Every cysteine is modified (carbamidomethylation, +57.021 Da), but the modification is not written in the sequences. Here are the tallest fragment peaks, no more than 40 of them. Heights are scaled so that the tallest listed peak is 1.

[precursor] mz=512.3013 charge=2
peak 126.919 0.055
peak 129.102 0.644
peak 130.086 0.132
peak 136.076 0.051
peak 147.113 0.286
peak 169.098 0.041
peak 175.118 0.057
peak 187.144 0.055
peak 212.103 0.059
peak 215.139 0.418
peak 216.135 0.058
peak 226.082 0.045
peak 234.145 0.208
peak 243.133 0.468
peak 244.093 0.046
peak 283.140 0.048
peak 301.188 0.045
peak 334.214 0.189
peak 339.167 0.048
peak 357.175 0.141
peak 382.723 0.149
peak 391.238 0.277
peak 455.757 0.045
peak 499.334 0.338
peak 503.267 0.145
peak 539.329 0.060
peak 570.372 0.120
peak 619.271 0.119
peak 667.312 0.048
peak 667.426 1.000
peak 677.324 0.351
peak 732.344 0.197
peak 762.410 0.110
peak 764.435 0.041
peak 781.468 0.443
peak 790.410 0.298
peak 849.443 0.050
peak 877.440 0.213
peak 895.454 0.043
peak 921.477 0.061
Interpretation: LENPAPVRK, high, 99%
Bonds covered: 6 of 8 | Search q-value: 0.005 | Organism: Stylophora pistillata | Neutral mass: 1022.588 Da | Residues the ladder does not order: P6-R8
Fragment annotation: 129.102 y1-H2O, 130.086 y1-NH3, 147.113 y1, 169.098 internal-PA, 212.103 internal-NP, 215.139 a2, 226.082 internal-EN-H2O, 243.133 b2, 244.093 internal-EN, 283.140 internal-NPA, 334.214 y6 2+, 339.167 b3-H2O, 357.175 b3, 382.723 y7-NH3 2+, 391.238 y7 2+, 455.757 y8 2+, 499.334 y4, 570.372 y5, 667.426 y6, 764.435 y7-NH3, 781.468 y7

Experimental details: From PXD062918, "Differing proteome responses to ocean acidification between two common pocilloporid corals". Species of origin: Stylophora pistillata. Experimental condition: material: whole body tissue; treatment: seawater pCO2 ~940 ppm; time: 62 days; medium: seawater at 28 C; method: Q Exactive HF, label-free. The proteins underwent trypsin digestion. Peptide fragmentation: HCD.